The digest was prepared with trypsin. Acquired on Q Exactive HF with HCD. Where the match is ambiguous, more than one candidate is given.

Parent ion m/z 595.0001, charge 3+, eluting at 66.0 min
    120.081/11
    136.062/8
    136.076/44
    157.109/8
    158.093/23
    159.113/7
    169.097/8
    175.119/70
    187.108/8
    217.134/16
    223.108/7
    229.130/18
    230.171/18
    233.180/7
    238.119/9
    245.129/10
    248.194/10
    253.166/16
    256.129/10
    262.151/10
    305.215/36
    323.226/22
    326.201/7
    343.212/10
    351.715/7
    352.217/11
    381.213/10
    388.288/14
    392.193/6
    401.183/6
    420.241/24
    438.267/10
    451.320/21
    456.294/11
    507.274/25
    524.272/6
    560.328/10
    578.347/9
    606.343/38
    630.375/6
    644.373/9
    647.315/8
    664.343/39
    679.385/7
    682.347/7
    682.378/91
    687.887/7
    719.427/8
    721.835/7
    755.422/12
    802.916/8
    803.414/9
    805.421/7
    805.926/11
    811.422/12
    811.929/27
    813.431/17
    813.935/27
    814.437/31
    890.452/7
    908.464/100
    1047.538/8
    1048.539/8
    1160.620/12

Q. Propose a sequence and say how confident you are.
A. (tmtpro)-DSVLRPFPASYAR - 0.99

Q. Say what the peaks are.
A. 120.08 immonium F, 136.08 immonium Y, 157.11 y1-18, 158.09 y1-17, 159.11 int(SV-28), 169.10 int(PA), 175.12 y1, 187.11 int(SV), 217.13 int(PF-28), 229.13 y2-17, 238.12 int(PAS-18), 245.13 int(PF), 256.13 int(PAS), 305.22 tag ion, 392.19 y3-17, 420.24 b1, 438.27 b5^2, 456.29 int(SVLR), 507.27 b2, 524.27 y9-17^2, 560.33 b7^2, 578.35 a3, 606.34 b3, 644.37 b9^2, 647.32 y6-17, 664.34 y6, 682.38 y12^2, 687.89 b10^2, 719.43 b4, 890.45 y8-18, 908.46 y8, 1047.54 y9-17, 1048.54 y9-17 13C, 1160.62 y10-17